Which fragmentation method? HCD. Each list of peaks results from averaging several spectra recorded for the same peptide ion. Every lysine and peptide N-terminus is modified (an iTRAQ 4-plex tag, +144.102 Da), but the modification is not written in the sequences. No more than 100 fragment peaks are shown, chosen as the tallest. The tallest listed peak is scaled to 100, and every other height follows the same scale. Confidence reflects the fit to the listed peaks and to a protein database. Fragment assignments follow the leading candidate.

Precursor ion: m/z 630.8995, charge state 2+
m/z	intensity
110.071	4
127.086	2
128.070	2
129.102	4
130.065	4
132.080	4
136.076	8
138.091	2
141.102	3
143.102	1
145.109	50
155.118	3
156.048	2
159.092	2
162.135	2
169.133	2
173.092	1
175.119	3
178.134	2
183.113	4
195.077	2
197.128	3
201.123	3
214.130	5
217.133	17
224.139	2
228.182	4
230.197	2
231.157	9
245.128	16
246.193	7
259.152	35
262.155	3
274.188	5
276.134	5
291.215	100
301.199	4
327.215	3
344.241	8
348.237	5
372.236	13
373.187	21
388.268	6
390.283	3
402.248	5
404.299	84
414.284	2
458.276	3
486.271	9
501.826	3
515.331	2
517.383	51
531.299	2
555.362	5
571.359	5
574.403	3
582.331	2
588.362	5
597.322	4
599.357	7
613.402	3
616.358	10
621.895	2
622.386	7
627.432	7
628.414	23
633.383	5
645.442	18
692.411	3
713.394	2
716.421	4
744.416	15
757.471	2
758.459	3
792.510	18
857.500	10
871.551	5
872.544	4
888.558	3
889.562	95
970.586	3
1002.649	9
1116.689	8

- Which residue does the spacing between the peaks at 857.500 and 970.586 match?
  That is a gap of 113.086, so it matches leucine or isoleucine (L/I) (residue mass 113.084).

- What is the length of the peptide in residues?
  8 residues.

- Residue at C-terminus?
  K = lysine.

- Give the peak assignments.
  m/z 291.215: y1
m/z 404.299: y2
m/z 517.383: y3
m/z 645.442: y4
m/z 792.510: y5
m/z 889.562: y6
m/z 1002.649: y7
m/z 501.826: y7++
m/z 259.152: b1
m/z 372.236: b2
m/z 616.358: b4
m/z 744.416: b5
m/z 857.500: b6
m/z 970.586: b7
m/z 274.188: y1-NH3
m/z 627.432: y4-H2O
m/z 628.414: y4-NH3
m/z 872.544: y6-NH3
m/z 231.157: a1
m/z 344.241: a2
m/z 588.362: a4
m/z 716.421: a5
m/z 621.895: parent-H2O++
m/z 622.386: parent-NH3++
m/z 217.133: internal-PF-CO
m/z 245.128: internal-PF
m/z 276.134: internal-FQ
m/z 373.187: internal-PFQ
m/z 486.271: internal-LPFQ
m/z 599.357: internal-PFQLL
m/z 145.109: whole tag

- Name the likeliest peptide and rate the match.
  NLPFQLLK (confident, 99%)

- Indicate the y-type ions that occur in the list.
  y1, y2, y3, y4, y5, y6 and y7.

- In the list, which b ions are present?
  b1, b2, b4, b5, b6 and b7.